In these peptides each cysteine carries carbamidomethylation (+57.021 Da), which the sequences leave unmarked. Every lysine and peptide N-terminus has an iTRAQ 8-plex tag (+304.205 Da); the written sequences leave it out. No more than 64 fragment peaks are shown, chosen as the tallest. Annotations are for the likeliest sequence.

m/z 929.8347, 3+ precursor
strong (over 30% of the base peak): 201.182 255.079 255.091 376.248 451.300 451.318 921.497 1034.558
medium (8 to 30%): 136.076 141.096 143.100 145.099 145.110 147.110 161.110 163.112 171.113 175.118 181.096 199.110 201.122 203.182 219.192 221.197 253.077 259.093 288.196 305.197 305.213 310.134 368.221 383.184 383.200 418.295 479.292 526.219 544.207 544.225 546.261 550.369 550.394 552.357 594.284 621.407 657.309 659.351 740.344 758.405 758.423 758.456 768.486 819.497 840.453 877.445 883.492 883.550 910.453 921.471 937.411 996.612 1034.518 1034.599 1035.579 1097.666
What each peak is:
136.076	imm Y
305.213	whole tag
376.248	b1+
451.318	y1+
544.225	internal PTETD
550.394	y2+
657.309	internal PTETDL
758.423	b5+
768.486	y4+
921.497	b6+
996.612	y6+
1034.599	b7+
1097.666	y7+
Candidate peptides: {"APGLDYIPTETDLTIDFAVK": "fairly confident, 90%"}
Error: -13.6 ppm
Intensity explained: 32%
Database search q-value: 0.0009
Precursor neutral mass: 2786.482 Da

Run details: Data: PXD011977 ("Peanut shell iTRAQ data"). Taxon: Arachis hypogaea. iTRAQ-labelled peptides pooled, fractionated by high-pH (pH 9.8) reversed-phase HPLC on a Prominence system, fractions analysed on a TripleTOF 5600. The sample: run type: fraction series; material: shell; extract: high-pH reversed-phase peptide fraction; itraq channels: mixed treatment conditions. Enzyme used for proteolysis: trypsin. Measurements were performed with TripleTOF 5600 as the instrument.